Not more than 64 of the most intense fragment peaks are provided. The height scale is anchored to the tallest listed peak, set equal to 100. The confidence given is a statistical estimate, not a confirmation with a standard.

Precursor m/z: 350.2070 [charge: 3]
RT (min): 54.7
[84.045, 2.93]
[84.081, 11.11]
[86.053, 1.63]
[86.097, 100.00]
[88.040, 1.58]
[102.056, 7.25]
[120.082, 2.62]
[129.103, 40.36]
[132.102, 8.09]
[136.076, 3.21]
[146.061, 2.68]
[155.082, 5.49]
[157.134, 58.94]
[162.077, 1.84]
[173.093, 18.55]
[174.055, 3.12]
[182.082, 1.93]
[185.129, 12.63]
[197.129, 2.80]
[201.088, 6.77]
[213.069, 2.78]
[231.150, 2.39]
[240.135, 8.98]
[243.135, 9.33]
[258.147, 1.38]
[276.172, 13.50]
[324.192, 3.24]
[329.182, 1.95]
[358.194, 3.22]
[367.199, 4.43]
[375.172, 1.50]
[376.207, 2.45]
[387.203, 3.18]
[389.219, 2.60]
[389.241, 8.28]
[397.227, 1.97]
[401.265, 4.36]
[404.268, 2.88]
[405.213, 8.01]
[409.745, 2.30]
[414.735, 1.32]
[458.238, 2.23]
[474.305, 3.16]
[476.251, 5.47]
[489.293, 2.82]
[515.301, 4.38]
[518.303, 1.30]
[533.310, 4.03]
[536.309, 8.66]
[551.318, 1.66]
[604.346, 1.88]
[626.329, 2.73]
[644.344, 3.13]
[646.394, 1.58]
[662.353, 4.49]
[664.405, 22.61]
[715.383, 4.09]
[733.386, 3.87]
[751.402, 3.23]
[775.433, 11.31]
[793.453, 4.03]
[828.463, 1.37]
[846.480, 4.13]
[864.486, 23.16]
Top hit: ALAEKFKEL - secure
Calculated mass: 1047.5964 Da | Matched intensity: 76% | Bonds covered: 7 of 8 | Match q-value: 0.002 | Protein match: Ribosomal RNA processing protein 36 homolog (RRP36, Q96EU6) | Residues: 221-229 | Organism: Homo sapiens | Observed mass: 1047.599 Da
Labelled peaks: 84.045 -> imm E-H2O, 84.081 -> imm K-NH3, 86.097 -> imm L/I, 102.056 -> imm E, 120.082 -> imm F, 132.102 -> y1, 157.134 -> a2, 173.093 -> int. AE-CO, 185.129 -> b2, 201.088 -> int. AE, 240.135 -> int. EK-H2O, 243.135 -> y2-H2O, 258.147 -> int. EK, 276.172 -> int. KF, 324.192 -> y5-NH3++, 329.182 -> int. AEK, 367.199 -> b4-H2O, 387.203 -> int. EKF-H2O, 389.241 -> y3, 397.227 -> y6++, 404.268 -> int. KFK, 405.213 -> int. EKF, 476.251 -> int. AEKF, 489.293 -> y8++, 518.303 -> y4-H2O, 533.310 -> int. EKFK, 536.309 -> y4, 646.394 -> y5-H2O, 664.405 -> y5, 775.433 -> y6-H2O, 793.453 -> y6, 846.480 -> y7-H2O, 864.486 -> y7

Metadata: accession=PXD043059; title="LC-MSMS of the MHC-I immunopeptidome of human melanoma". Sample from Homo sapiens. Conditions of this sample: extract: MHC class I immunoprecipitated peptides. Digestion: none; peptides measured without protease treatment. Measurements were performed with orbitrap as the instrument.